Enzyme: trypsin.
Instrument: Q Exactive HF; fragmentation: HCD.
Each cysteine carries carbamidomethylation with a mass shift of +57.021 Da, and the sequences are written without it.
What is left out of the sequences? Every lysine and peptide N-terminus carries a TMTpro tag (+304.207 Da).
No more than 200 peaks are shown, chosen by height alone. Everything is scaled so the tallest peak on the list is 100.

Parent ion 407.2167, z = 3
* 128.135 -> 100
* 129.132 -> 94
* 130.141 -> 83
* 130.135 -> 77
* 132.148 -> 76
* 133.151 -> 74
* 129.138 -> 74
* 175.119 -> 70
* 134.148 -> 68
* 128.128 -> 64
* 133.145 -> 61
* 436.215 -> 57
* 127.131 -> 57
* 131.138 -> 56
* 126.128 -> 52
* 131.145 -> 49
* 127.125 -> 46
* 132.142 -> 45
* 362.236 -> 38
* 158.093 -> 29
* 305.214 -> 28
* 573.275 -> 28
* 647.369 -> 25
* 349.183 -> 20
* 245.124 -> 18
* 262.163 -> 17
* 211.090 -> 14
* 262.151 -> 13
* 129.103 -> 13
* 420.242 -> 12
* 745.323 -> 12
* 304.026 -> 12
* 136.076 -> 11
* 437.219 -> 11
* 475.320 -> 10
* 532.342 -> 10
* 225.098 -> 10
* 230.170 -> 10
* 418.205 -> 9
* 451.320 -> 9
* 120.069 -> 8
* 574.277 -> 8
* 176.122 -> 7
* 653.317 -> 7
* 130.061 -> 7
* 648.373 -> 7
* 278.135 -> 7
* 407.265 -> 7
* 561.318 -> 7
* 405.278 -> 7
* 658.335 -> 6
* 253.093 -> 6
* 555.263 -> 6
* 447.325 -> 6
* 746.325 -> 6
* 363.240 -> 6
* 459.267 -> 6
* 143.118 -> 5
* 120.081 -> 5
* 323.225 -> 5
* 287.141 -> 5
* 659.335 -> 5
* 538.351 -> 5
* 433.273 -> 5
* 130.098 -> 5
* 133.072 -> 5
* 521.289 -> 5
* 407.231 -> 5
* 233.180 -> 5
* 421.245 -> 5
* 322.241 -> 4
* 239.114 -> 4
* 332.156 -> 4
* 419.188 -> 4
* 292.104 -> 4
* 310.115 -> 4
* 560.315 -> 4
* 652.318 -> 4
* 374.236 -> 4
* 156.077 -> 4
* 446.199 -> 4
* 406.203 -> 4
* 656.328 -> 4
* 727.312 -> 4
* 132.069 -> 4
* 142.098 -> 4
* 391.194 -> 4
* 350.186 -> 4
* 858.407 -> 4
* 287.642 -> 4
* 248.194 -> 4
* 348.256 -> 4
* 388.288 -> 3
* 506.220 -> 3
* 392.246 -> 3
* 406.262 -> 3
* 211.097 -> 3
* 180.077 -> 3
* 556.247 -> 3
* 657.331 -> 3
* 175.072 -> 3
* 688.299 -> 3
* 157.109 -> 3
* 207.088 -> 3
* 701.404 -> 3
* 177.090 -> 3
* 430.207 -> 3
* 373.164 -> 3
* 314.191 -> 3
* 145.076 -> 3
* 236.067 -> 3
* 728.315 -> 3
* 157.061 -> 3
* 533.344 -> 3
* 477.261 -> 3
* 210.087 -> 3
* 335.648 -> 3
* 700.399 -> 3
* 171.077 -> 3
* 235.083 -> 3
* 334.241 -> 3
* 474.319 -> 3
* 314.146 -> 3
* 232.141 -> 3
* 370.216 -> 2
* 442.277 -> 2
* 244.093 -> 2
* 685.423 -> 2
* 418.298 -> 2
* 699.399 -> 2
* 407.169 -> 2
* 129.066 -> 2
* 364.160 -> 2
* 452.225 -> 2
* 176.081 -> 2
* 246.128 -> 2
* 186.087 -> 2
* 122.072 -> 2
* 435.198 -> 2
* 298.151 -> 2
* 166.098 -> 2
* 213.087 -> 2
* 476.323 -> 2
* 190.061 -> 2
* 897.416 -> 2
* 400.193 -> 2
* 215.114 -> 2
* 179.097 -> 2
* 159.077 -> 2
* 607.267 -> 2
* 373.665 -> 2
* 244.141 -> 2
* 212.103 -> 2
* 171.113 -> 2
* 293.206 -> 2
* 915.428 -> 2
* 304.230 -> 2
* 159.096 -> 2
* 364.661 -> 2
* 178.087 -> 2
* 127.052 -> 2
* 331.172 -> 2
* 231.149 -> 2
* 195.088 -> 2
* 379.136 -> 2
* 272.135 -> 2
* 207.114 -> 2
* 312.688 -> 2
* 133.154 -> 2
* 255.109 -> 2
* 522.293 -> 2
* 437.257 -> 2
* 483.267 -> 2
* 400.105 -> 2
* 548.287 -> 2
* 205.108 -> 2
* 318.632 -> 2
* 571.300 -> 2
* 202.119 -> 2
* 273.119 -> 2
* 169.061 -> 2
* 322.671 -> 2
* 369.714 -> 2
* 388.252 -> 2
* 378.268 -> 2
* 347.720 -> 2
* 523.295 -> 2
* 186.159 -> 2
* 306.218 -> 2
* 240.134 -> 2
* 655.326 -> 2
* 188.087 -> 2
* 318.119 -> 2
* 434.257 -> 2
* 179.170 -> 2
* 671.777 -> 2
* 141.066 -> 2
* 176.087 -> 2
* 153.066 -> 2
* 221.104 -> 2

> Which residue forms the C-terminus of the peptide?
Arginine (R).

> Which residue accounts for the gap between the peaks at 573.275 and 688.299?
Observed difference: 115.024. Matching residue: aspartate (D). Residue mass: 115.027.

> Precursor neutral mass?
1218.628 Da, which is the difference m/z − 1.00728 multiplied by 3.

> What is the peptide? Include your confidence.
GLGDHSSSR, near certain, 99%

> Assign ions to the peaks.
reporter ion (126.128); reporter ion (127.125); reporter ion (127.131); reporter ion (128.128); reporter ion (128.135); reporter ion (129.132); reporter ion (129.138); reporter ion (130.135); reporter ion (130.141); reporter ion (131.138); reporter ion (131.145); reporter ion (132.142); reporter ion (132.148); reporter ion (133.145); reporter ion (133.151); reporter ion (133.154); reporter ion (134.148); LG-CO internal (143.118); SS-H2O internal (157.061); y1-H2O (157.109); y1-NH3 (158.093); y1-NH3 isotope (159.096); LG internal (171.113); SS internal (175.072); y1 (175.119); y1 isotope (176.122); HS-H2O internal (207.088); HS internal (225.098); y2-H2O (244.141); y2-NH3 (245.124); y2-NH3 isotope (246.128); DH internal (253.093); y2 (262.151); y5-H2O++ (278.135); y5++ (287.141); y5++ isotope (287.642); tag ion (305.214); tag ion isotope (306.218); GDH internal (310.115); y3-H2O (331.172); y3-NH3 (332.156); a1 (334.241); y6-H2O++ (335.648); y3 (349.183); y3 isotope (350.186); b1 (362.236); b1 isotope (363.240); y7-H2O++ (364.160); y7-H2O++ isotope (364.661); y7++ (373.164); y7++ isotope (373.665); y4-H2O (418.205); y4-NH3 (419.188); y4 (436.215); y4 isotope (437.219); a2 (447.325); b2 (475.320); b2 isotope (476.323); b3 (532.342); b3 isotope (533.344); y5-H2O (555.263); y5-NH3 (556.247); y5 (573.275); y5 isotope (574.277); b4 (647.369); b4 isotope (648.373); y6 (688.299); y7-H2O (727.312); y7-H2O isotope (728.315); y7 (745.323); y7 isotope (746.325); y8 (858.407)

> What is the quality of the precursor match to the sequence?
The m/z should be 407.2165 in theory, so the error is +0.4 ppm.

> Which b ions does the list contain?
b1, b2, b3 and b4.